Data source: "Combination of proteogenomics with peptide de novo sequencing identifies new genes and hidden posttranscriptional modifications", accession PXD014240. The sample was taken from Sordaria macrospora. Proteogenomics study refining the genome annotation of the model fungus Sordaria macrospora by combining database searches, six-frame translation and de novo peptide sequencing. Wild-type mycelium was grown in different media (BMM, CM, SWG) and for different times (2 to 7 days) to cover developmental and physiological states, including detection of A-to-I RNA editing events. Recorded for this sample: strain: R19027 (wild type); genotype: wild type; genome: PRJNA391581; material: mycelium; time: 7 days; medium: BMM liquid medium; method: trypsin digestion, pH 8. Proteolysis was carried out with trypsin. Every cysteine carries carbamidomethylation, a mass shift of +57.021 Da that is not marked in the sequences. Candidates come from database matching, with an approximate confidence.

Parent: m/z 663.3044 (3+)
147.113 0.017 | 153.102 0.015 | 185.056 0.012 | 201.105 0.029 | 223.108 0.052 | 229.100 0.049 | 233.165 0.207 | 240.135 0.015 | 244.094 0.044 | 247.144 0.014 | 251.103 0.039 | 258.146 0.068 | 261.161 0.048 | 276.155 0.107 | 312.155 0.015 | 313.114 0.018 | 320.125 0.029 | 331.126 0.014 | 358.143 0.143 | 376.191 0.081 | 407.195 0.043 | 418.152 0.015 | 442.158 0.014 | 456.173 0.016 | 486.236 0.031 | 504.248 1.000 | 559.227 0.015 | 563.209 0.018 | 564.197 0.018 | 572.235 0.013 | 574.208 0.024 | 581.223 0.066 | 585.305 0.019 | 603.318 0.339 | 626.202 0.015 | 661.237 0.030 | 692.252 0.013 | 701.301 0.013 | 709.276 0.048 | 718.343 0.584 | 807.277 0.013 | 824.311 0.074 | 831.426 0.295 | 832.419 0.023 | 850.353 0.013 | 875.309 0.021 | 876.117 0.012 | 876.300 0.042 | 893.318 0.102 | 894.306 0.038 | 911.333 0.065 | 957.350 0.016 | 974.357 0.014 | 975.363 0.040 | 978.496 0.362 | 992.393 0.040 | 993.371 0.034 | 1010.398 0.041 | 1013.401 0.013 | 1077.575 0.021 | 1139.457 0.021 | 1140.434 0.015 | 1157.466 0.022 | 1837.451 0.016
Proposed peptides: {"YSSNEQDSVFIDVPMEK": "secure"}
Mods: none
Formula: C86H130N20O32S
Monoisotopic mass: 1986.8881 Da
Precursor error: +1.7 ppm
Intensity explained: 90%
Cleavages seen: 13 of 16
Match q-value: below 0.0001
Protein match: Ubiquitin carboxyl-terminal hydrolase (SMACR_09023, A0A8S8ZXH7)
Location: 455-471
Protein's organism: Sordaria macrospora
Explained peaks: 504.25 [y4] | 718.34 [y6] | 978.50 [y8] | 603.32 [y5] | 831.43 [y7] | 233.17 [int FI-28] | 358.14 [int PME] | 276.16 [y2] | 893.32 [b8-18] | 824.31 [b7] | 258.15 [y2-18] | 581.22 [b5] | 911.33 [b8] | 223.11 [a2] | 229.10 [int PM] | 709.28 [b6] | 261.16 [int FI] | 244.09 [int NE] | 407.20 [y3] | 1010.40 [b9] | 992.39 [b9-18] | 251.10 [b2] | 894.31 [b8-17] | 993.37 [b9-17] | 486.24 [y4-18] | 320.13 [b3-18] | 201.11 [int PM-28] | 1157.47 [b10] | 1077.58 [y9] | 1139.46 [b10-18] | 585.31 [y5-18] | 564.20 [b5-17] | 563.21 [b5-18] | 313.11 [int SNE-18] | 147.11 [y1] | 312.16 [int DVP] | 1140.43 [b10-17] | 331.13 [int SNE] | 247.14 [int VF] | 692.25 [b6-17] | 807.28 [b7-17]